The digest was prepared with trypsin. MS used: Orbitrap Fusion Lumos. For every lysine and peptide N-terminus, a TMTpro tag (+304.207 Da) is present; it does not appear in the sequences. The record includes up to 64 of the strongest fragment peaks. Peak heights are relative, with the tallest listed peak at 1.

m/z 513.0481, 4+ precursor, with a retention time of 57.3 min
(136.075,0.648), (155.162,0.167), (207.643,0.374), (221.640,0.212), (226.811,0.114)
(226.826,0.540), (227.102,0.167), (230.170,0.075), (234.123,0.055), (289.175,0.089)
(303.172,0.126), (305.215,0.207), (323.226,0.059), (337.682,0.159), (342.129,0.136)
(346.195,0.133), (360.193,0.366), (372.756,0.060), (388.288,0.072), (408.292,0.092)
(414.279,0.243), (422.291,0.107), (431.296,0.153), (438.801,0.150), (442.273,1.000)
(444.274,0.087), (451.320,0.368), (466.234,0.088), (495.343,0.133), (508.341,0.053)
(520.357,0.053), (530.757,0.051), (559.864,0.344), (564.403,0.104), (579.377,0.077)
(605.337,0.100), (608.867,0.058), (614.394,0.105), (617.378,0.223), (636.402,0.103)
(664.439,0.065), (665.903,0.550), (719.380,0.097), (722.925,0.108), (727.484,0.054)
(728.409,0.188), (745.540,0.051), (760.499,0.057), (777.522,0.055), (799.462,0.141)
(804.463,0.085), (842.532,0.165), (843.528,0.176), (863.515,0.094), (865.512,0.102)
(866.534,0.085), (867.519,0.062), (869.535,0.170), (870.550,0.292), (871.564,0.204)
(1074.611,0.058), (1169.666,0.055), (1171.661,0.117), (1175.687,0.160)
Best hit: HYNPDELVLGKR (0.50); HYNPDEIVLGKR (0.50)
Identified fragments (best match):
(136.075,0.648) [imm. Y], (155.162,0.167) [?], (207.643,0.374) [?], (221.640,0.212) [b1²⁺], (226.811,0.114) [?]
(226.826,0.540) [?], (227.102,0.167) [?], (230.170,0.075) [?], (234.123,0.055) [?], (289.175,0.089) [?]
(303.172,0.126) [b2²⁺], (305.215,0.207) [cleaved tag], (323.226,0.059) [?], (337.682,0.159) [?], (342.129,0.136) [internal PDE]
(346.195,0.133) [?], (360.193,0.366) [b3²⁺], (372.756,0.060) [?], (388.288,0.072) [?], (408.292,0.092) [?]
(414.279,0.243) [a1], (422.291,0.107) [?], (431.296,0.153) [?], (438.801,0.150) [y5²⁺], (442.273,1.000) [b1]
(444.274,0.087) [y9³⁺], (451.320,0.368) [?], (466.234,0.088) [b5²⁺], (495.343,0.133) [y6²⁺], (508.341,0.053) [?]
(520.357,0.053) [?], (530.757,0.051) [b6²⁺], (559.864,0.344) [y7²⁺], (564.403,0.104) [?], (579.377,0.077) [?]
(605.337,0.100) [b2], (608.867,0.058) [y8-NH3²⁺], (614.394,0.105) [?], (617.378,0.223) [y8²⁺], (636.402,0.103) [?]
(664.439,0.065) [y3], (665.903,0.550) [y9²⁺], (719.380,0.097) [b3], (722.925,0.108) [y10²⁺], (727.484,0.054) [?]
(728.409,0.188) [?], (745.540,0.051) [?], (760.499,0.057) [y4-NH3], (777.522,0.055) [y4], (799.462,0.141) [?]
(804.463,0.085) [y11²⁺], (842.532,0.165) [?], (843.528,0.176) [?], (863.515,0.094) [?], (865.512,0.102) [?]
(866.534,0.085) [?], (867.519,0.062) [?], (869.535,0.170) [?], (870.550,0.292) [?], (871.564,0.204) [?]
(1074.611,0.058) [?], (1169.666,0.055) [?], (1171.661,0.117) [?], (1175.687,0.160) [?]